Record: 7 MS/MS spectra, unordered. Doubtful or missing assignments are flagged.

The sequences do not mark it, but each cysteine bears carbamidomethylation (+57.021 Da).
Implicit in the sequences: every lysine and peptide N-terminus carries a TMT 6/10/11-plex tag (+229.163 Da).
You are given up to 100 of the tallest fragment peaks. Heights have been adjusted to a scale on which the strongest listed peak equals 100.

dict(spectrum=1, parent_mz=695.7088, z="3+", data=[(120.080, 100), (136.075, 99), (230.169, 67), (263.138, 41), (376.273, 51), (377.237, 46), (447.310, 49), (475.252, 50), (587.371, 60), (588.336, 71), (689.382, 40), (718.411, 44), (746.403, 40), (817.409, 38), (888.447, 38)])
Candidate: ETELDAFFDDLLAK (prob. 0.90)
Calculated monoisotopic mass: 2084.1083 Da; Share of listed intensity explained: 41%
Annotated peaks: 376.273 y1 | 447.310 y2 | 817.409 b5 | 888.447 b6 | 120.080 imm F | 230.169 whole tag

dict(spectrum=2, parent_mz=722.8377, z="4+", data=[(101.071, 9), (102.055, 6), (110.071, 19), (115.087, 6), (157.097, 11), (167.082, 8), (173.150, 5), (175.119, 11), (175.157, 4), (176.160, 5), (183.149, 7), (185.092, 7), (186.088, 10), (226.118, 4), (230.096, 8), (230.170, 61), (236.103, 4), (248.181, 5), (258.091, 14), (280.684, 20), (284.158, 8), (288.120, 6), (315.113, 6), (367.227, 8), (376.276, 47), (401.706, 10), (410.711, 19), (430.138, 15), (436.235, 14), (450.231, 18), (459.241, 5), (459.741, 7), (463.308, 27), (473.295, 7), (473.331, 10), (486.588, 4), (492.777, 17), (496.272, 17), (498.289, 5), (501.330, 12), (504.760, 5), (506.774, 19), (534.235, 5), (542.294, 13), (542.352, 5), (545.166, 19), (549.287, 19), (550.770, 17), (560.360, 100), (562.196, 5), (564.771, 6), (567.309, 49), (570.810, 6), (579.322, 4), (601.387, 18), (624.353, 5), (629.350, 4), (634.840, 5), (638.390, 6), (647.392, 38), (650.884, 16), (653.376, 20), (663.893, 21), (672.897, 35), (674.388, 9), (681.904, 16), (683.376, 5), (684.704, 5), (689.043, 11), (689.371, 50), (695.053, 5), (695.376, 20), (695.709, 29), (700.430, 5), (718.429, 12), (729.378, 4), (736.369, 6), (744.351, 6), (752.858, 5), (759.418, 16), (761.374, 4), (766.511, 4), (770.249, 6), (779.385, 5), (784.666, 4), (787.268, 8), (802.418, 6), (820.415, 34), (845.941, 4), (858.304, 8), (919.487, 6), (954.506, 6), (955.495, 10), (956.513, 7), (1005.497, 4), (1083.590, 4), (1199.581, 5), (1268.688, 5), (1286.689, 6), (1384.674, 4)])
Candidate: HEAPSS[Phospho]PLAGQPCGDDQNASPSK (prob. 0.80); HEAPS[Phospho]SPLAGQPCGDDQNASPSK (prob. 0.20)
Positional isomers that this scan does not fully resolve.
Annotated peaks (top candidate): 376.276 y1 | 463.308 y2 | 560.360 y3 | 280.684 y3^2 | 647.392 y4 | 718.429 y5 | 367.227 b1 | 496.272 b2 | 567.309 b3 | 284.158 b3^2 | 564.771 b8^2 | 542.352 y3-H2O | 820.415 b6-H3PO4 | 410.711 b6-H3PO4^2 | 459.241 b7-H3PO4^2 | 315.113 int PCG | 430.138 int PCGD | 545.166 int PCGDD | 101.071 imm Q | 102.055 imm E | 110.071 imm H | 230.170 whole tag

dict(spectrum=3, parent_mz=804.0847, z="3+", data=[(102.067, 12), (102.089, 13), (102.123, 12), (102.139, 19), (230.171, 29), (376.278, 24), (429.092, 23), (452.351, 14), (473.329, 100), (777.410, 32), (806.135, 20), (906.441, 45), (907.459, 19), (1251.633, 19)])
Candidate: FLDGDEMTLADCNLLPK (prob. 0.90)
Calculated monoisotopic mass: 2409.2326 Da; Share of listed intensity explained: 65%
Annotated peaks: 376.278 y1 | 473.329 y2 | 777.410 b5 | 906.441 b6 | 1251.633 b9 | 230.171 whole tag

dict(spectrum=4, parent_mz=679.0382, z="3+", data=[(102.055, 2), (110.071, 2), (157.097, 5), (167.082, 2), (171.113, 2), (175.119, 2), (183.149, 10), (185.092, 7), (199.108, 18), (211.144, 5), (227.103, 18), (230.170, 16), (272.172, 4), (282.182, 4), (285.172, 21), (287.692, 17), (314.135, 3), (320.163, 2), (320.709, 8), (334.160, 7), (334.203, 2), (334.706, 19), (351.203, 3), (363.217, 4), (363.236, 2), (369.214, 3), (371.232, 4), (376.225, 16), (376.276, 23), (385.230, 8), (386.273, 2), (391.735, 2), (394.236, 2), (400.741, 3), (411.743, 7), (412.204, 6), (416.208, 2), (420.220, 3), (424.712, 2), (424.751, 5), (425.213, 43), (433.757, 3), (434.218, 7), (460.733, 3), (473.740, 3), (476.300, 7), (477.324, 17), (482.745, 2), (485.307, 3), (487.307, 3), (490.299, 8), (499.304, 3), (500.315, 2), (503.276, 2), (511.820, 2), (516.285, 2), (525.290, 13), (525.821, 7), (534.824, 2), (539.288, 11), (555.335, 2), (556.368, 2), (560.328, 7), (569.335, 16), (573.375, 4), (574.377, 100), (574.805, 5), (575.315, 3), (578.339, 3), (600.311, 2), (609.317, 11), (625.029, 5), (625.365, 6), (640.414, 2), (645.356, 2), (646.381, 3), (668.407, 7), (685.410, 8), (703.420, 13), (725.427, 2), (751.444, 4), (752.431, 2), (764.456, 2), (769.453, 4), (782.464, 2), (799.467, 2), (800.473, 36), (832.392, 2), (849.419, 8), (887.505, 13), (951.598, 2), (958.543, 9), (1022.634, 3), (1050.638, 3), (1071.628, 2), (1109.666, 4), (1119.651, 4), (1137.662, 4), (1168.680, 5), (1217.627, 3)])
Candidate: RNS[Phospho]VTPLASPEPTK (prob. 0.99)
Calculated monoisotopic mass: 2034.0917 Da; Share of listed intensity explained: 75%
Annotated peaks: 376.276 y1 | 477.324 y2 | 574.377 y3 | 287.692 y3^2 | 703.420 y4 | 800.473 y5 | 400.741 y5^2 | 887.505 y6 | 958.543 y7 | 1071.628 y8 | 1168.680 y9 | 386.273 b1 | 500.315 b2 | 334.160 b3^2 | 434.218 b5^2 | 482.745 b6^2 | 539.288 b7^2 | 574.805 b8^2 | 556.368 y3-H2O | 685.410 y4-H2O | 782.464 y5-H2O | 391.735 y5-H2O^2 | 569.335 b3-H3PO4 | 285.172 b3-H3PO4^2 | 668.407 b4-H3PO4 | 334.706 b4-H3PO4^2 | 769.453 b5-H3PO4 | 849.419 b5-H2O | 385.230 b5-H3PO4^2 | 425.213 b5-H2O^2 | 433.757 b6-H3PO4^2 | 473.740 b6-H2O^2 | 490.299 b7-H3PO4^2 | 525.821 b8-H3PO4^2 | 1137.662 b9-H3PO4 | 1217.627 b9-H2O | 609.317 b9-H2O^2 | 646.381 parent-H3PO4^3 | 157.097 int SP-CO | 167.082 int SP-H2O | 171.113 int TP-CO | 183.149 int PL-CO | 185.092 int SP | 199.108 int TP | 211.144 int PL | 227.103 int PE | 282.182 int PLA | 314.135 int SPE | 369.214 int PLAS | 102.055 imm E | 230.170 whole tag

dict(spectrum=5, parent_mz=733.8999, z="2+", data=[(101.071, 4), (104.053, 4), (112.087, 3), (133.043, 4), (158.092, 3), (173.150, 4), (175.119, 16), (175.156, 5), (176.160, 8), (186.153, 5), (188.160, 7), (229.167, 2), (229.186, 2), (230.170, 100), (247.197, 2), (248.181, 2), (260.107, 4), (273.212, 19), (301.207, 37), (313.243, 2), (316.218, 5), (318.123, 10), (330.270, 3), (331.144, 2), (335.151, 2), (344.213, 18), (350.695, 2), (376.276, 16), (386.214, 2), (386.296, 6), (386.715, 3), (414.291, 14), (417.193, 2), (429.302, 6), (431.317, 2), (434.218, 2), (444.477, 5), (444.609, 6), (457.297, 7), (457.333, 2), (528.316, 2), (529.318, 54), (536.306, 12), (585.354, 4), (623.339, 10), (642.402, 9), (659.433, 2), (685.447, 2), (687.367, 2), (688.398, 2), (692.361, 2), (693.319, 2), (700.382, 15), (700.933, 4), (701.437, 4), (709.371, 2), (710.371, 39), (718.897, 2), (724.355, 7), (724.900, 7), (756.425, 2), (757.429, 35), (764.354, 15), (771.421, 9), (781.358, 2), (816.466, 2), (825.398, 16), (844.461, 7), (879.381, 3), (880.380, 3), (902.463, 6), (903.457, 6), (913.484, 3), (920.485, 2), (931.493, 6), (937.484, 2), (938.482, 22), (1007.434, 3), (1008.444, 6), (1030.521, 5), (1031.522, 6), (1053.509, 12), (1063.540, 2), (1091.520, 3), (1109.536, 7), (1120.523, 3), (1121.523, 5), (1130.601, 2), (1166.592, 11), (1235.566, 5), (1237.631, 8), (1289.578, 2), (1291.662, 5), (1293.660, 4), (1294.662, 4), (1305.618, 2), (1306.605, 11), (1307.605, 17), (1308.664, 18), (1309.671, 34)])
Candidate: ALDLDSSCK (prob. 0.99)
Calculated monoisotopic mass: 1465.7852 Da; Share of listed intensity explained: 53%
Annotated peaks: 376.276 y1 | 536.306 y2 | 623.339 y3 | 710.371 y4 | 825.398 y5 | 938.482 y6 | 1053.509 y7 | 1166.592 y8 | 301.207 b1 | 414.291 b2 | 529.318 b3 | 642.402 b4 | 757.429 b5 | 844.461 b6 | 931.493 b7 | 1091.520 b8 | 692.361 y4-H2O | 913.484 b7-H2O | 273.212 a1 | 386.296 a2 | 816.466 a6 | 724.900 parent-H2O^2 | 133.043 imm C(cam) | 230.170 whole tag

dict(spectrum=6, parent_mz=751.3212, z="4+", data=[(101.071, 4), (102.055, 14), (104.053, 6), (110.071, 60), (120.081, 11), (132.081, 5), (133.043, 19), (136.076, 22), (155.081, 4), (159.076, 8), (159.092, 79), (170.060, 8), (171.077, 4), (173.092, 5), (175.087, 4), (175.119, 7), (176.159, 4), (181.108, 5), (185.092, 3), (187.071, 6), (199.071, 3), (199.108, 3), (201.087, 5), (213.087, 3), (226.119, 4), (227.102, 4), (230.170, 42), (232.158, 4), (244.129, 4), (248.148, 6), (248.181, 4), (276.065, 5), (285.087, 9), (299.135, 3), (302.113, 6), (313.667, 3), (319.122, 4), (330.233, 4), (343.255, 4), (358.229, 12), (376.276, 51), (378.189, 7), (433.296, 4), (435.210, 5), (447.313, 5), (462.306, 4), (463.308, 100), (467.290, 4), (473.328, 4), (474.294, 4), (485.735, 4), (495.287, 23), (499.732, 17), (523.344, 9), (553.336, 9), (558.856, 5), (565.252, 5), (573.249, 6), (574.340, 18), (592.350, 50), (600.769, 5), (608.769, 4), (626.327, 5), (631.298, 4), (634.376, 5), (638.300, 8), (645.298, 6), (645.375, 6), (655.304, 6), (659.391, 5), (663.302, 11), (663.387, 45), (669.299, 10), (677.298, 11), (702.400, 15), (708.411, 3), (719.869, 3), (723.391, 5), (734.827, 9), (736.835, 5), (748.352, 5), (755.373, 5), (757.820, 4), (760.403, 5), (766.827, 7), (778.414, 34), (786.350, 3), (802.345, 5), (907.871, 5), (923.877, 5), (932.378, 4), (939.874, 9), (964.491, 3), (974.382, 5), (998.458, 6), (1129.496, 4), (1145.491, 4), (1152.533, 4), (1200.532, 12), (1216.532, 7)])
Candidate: QHMENEM[Oxidation]AH[Oxidation]YACDCWDAESK (prob. 0.98)
Calculated monoisotopic mass: 3001.2505 Da; Share of listed intensity explained: 71%
Annotated peaks: 376.276 y1 | 463.308 y2 | 232.158 y2^2 | 592.350 y3 | 663.387 y4 | 778.414 y5 | 964.491 y6 | 358.229 b1 | 495.287 b2 | 248.148 b2^2 | 626.327 b3 | 313.667 b3^2 | 755.373 b4 | 378.189 b4^2 | 435.210 b5^2 | 998.458 b6 | 499.732 b6^2 | 1145.491 b7 | 573.249 b7^2 | 1216.532 b8 | 608.769 b8^2 | 766.827 b10^2 | 802.345 b11^2 | 939.874 b13^2 | 574.340 y3-H2O | 645.375 y4-H2O | 760.403 y5-H2O | 1152.533 b8-CH4SO | 757.820 b10-H2O^2 | 330.233 a1 | 467.290 a2 | 159.076 int DA-CO | 173.092 int AE-CO | 187.071 int DA | 201.087 int AE | 276.065 int CD | 302.113 int WD | 101.071 imm Q | 102.055 imm E | 104.053 imm M | 110.071 imm H | 133.043 imm C(cam) | 136.076 imm Y | 159.092 imm W | 230.170 whole tag

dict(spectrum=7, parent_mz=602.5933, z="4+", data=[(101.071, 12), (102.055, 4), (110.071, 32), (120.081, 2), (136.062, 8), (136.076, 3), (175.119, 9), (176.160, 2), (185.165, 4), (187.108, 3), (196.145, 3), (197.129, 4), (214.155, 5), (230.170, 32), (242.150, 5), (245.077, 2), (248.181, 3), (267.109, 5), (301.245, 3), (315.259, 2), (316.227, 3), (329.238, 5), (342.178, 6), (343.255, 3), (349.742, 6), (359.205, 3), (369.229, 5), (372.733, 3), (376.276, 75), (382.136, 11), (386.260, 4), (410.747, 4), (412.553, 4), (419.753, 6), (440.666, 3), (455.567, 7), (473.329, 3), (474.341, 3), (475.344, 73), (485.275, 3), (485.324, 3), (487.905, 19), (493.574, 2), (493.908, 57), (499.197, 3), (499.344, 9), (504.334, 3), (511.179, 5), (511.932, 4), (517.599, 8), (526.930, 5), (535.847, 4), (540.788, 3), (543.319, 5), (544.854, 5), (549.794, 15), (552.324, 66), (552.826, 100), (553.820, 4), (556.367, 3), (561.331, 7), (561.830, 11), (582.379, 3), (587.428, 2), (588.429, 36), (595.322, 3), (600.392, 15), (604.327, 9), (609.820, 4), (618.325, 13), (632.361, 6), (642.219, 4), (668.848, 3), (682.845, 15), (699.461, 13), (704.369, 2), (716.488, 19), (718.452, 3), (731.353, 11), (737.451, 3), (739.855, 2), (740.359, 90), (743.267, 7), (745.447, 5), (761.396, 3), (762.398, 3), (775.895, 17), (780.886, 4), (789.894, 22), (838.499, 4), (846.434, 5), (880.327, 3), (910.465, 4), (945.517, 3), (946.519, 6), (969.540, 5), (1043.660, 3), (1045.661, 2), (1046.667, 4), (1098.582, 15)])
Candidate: VGLTHTMEHEDVIQIVK (prob. 0.99)
Calculated monoisotopic mass: 2406.3347 Da; Share of listed intensity explained: 62%
Annotated peaks: 376.276 y1 | 475.344 y2 | 588.429 y3 | 716.488 y4 | 1043.660 y7 | 329.238 b1 | 386.260 b2 | 499.344 b3 | 600.392 b4 | 737.451 b5 | 369.229 b5^2 | 838.499 b6 | 419.753 b6^2 | 969.540 b7 | 485.275 b7^2 | 1098.582 b8 | 549.794 b8^2 | 618.325 b9^2 | 412.553 b9^3 | 682.845 b10^2 | 455.567 b10^3 | 740.359 b11^2 | 493.908 b11^3 | 789.894 b12^2 | 526.930 b12^3 | 846.434 b13^2 | 910.465 b14^2 | 699.461 y4-NH3 | 582.379 b4-H2O | 410.747 b6-H2O^2 | 540.788 b8-H2O^2 | 731.353 b11-H2O^2 | 780.886 b12-H2O^2 | 301.245 a1 | 214.155 int IQ-CO | 242.150 int IQ | 245.077 int ED | 267.109 int EH | 382.136 int HED | 499.197 int HTME | 511.179 int EHED | 101.071 imm Q | 102.055 imm E | 110.071 imm H | 230.170 whole tag

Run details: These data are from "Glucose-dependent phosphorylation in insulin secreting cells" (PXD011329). The biological material was derived from Rattus norvegicus. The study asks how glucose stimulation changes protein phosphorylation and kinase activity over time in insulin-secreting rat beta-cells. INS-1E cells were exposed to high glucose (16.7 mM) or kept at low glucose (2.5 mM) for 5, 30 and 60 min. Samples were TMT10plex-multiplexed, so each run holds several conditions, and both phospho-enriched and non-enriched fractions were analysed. Protein digestion was performed with trypsin. Note that the instrument was LTQ Orbitrap Elite.